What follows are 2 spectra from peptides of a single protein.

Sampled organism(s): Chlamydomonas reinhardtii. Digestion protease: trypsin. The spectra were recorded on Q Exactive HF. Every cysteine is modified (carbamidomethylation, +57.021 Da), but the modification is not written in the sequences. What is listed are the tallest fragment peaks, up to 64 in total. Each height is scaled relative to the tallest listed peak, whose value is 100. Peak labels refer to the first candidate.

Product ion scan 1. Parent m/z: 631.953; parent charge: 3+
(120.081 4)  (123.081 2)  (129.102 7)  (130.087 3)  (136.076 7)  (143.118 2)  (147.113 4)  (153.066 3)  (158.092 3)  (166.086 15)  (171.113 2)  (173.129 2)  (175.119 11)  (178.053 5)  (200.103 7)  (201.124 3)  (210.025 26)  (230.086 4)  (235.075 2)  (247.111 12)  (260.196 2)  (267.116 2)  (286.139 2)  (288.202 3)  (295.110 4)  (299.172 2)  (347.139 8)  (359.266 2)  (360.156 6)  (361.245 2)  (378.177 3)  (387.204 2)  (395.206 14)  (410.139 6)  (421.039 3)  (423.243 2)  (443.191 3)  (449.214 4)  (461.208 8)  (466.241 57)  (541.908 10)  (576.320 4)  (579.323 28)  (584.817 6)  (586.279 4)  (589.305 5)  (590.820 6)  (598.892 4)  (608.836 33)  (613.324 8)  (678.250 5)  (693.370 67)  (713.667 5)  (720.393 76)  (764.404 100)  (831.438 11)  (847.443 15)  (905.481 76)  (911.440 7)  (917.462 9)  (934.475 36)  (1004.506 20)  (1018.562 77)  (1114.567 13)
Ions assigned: y1 +R at 175.119 | y3 +GY at 395.206 | y4 +A at 466.241 | y5 +I at 579.323 | y6 +N at 693.370 | y7 +A at 764.404 | y8 +M[Oxidation] at 911.440 | b2 +AQ at 200.103 | b3 +M[Oxidation] at 347.139 | y1-NH3 at 158.092 | y3-NH3 at 378.177 | y4-NH3 at 449.214 | y8-CH4SO at 847.443 | y9-CH4SO at 934.475 | b6-H2O at 678.250 | int(ANI) at 299.172 | int(M[Oxidation]FD) at 410.139 | F immonium at 120.081 | Y immonium at 136.076
Candidate sequences: {"AQM[Oxidation]FDSLSSM[Oxidation]ANIAGYR": "99%"}

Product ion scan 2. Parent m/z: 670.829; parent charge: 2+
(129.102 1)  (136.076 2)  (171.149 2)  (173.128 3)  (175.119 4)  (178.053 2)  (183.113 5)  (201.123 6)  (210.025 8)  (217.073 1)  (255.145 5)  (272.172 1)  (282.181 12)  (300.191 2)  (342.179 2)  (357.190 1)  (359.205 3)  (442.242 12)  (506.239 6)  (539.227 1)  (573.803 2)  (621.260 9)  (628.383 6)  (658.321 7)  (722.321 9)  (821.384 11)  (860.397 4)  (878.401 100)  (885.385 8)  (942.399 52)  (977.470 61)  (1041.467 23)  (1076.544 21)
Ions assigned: y1 +R at 175.119 | y3 +PS at 359.205 | y4 +M[Oxidation] at 506.239 | y5 +D at 621.260 | y6 +T at 722.321 | y7 +Y at 885.385 | y8 +G at 942.399 | y9 +V at 1041.467 | b2 +VT at 201.123 | b3 +V at 300.191 | y3-NH3 at 342.179 | y4-CH4SO at 442.242 | y7-CH4SO at 821.384 | y8-CH4SO at 878.401 | y9-CH4SO at 977.470 | y10-CH4SO at 1076.544 | b2-H2O at 183.113 | b3-H2O at 282.181 | a2 at 173.128 | Y immonium at 136.076
Candidate sequences: {"VTVVGYTDM[Oxidation]PSR": "98%"}

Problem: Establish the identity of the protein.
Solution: NAD(P) transhydrogenase, mitochondrial (CHLRE_01g054500v5, A8JCP5).

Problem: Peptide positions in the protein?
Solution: AQMFDSLSSMANIAGYR (194-210), VTVVGYTDMPSR (377-388).

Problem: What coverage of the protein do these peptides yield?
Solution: covered=29; length=1094 residues; coverage=3%